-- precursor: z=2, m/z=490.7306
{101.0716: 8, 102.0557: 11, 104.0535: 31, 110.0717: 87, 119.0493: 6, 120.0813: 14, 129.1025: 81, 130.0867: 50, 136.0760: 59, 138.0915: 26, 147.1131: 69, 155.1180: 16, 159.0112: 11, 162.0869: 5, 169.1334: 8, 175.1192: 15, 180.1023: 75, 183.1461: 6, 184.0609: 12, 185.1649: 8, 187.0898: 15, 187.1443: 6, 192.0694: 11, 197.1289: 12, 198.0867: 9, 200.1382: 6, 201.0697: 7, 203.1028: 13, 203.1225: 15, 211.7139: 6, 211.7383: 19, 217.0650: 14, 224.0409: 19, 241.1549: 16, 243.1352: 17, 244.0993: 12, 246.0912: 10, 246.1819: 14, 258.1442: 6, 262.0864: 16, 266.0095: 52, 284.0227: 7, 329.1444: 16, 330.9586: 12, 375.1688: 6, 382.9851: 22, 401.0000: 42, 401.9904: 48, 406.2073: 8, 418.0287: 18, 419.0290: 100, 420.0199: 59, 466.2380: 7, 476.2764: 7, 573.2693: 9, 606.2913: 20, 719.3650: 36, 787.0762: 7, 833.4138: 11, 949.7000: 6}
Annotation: 129.10 (y1-H2O); 147.11 (y1); 130.09 (y1-NH3); 719.37 (y6); 104.05 (immonium M); 606.29 (y5); 262.09 (b2); 833.41 (y7); 102.06 (immonium E); 198.09 (b2-CH4SO); 406.21 (y3); 101.07 (immonium Q); 375.17 (b3)
Peptide candidates: {"M(ox)NIAEQMK": "firm"}
Mods: oxidation on M1; Molecular formula: C39H69N11O14S2; Precursor mass error: -0.0 ppm; From protein: Arginine--tRNA ligase (argS, P46906); Observed mass: 979.447 Da; Order taken from the database: A4-E5, Q6-M7

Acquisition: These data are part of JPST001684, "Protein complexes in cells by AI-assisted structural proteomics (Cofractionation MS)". Origin (species): Bacillus subtilis subsp. subtilis str. 168. Sample details: strain: 168. Digestion protease: trypsin. Mass spectrometer used: Q Exactive.